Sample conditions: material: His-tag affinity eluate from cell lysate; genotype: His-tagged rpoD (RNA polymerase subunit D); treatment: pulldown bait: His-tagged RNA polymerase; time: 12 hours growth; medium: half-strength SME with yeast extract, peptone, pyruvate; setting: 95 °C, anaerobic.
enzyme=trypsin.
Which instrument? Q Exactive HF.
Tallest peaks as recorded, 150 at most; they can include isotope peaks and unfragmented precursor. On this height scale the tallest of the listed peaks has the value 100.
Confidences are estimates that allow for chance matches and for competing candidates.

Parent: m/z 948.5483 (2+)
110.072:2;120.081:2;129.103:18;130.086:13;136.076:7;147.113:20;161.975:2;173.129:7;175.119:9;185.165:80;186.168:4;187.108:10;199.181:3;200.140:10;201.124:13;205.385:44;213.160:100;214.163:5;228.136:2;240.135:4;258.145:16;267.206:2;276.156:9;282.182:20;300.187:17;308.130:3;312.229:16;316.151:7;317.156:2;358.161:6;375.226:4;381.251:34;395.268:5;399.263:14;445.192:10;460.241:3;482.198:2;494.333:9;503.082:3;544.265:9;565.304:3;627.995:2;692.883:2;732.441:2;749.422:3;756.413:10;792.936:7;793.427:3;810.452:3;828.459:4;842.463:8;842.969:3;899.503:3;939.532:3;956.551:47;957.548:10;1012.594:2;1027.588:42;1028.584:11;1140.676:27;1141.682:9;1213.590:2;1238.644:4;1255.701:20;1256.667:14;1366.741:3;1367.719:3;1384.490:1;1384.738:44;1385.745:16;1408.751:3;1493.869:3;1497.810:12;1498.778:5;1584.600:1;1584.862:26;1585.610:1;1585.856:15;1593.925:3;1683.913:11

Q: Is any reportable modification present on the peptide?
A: No modifications to list.

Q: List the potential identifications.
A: VIVSIEDIAPNRTLVEK, probability 99%

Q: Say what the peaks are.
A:
129.10: y1-H2O
130.09: y1-NH3
147.11: y1
173.13: int. SI-CO
185.17: a2
186.17: a2 13C
187.11: int. VS
201.12: int. SI
213.16: b2
214.16: b2 13C
258.15: y2-H2O
276.16: y2
282.18: int. IAP
312.23: b3
358.16: int. IED
375.23: y3
381.25: b4-H2O
399.26: b4
445.19: int. SIED
494.33: b5-H2O
692.88: y12++
749.42: y13++
756.41: b7
792.94: y14++
842.46: y15++
842.97: y15++ 13C
939.53: precursor-H2O++
956.55: y8
957.55: y8 13C
1027.59: y9
1028.58: y9 13C
1140.68: y10
1141.68: y10 13C
1255.70: y11
1366.74: y12-H2O
1367.72: y12-NH3
1384.74: y12
1385.75: y12 13C
1497.81: y13
1584.86: y14
1585.86: y14 13C
1683.91: y15

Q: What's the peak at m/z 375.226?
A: At m/z 375.226: y3, corresponding to the last 3 residues (VEK), charge 1+.